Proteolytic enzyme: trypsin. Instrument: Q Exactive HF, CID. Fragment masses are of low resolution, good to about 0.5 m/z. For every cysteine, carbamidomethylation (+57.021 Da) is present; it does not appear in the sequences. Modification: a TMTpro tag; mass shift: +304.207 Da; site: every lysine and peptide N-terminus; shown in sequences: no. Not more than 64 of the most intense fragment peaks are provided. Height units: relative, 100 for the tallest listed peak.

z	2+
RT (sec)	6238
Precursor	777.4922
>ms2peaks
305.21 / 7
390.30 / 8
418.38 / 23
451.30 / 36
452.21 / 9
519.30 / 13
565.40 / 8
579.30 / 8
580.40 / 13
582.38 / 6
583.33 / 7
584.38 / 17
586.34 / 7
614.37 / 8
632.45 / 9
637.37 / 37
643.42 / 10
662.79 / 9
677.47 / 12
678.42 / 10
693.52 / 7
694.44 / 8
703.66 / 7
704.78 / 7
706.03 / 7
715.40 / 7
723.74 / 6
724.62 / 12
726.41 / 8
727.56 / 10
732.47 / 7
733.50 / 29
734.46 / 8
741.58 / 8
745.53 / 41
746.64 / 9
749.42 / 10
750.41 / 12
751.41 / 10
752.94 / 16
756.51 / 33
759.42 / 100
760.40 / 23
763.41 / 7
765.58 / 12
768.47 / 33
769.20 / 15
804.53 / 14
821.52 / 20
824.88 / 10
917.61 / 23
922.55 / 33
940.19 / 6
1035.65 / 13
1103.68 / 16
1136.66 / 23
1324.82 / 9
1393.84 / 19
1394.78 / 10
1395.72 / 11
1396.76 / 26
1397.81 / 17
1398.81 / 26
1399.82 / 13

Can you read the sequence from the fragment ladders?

The precursor ion (m/z 777.4922, charge 2+) has a neutral mass of 1552.970 Da.

y series, read from the C-terminus, beginning at water plus a proton (19.018):
y1 451.30: +432.28 = K(+304.21)
y2 580.40: +129.10 = E
y3 637.37: +56.97 = G
y4 750.41: +113.04 = L/I
y5 821.52: +71.11 = A
y6 922.55: +101.03 = T
y7 1035.65: +113.10 = L/I
y8 1136.66: +101.01 = T
How far from the last y ion to MH+? 417.32 = L/I with the terminal +304.21

b fragments, read from the N-terminus, starting with one proton (1.007):
b1 418.38: +417.37 = L/I with the terminal +304.21
b2 519.30: +100.92 = T
b3 632.45: +113.15 = L/I
b4 733.50: +101.05 = T
b5 804.53: +71.03 = A
b6 917.61: +113.08 = L/I
b 1103.68: +186.07 = maybe W, or A + D, or E + G, or S + V; order not shown
MH+ less water exceeds the last b ion by 432.29, corresponding to K(+304.21)

Record: peptide LTITALGEK, matched; mass 1552.969 Da, calculated. The ladders do not distinguish L from I.

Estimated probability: 99%
Ion assignments: {"637.37": "y3", "451.30": "y1", "768.47": "p-H2O 2+", "922.55": "y6", "733.50": "b4", "1136.66": "y8", "418.38": "b1", "917.61": "b6", "821.52": "y5", "1103.68": "b8", "804.53": "b5", "1035.65": "y7", "519.30": "b2", "580.40": "y2", "750.41": "y4", "632.45": "b3", "452.21": "y1 isotope", "390.30": "a1", "734.46": "b4 isotope", "614.37": "b3-H2O", "715.40": "b4-H2O", "732.47": "y4-H2O"}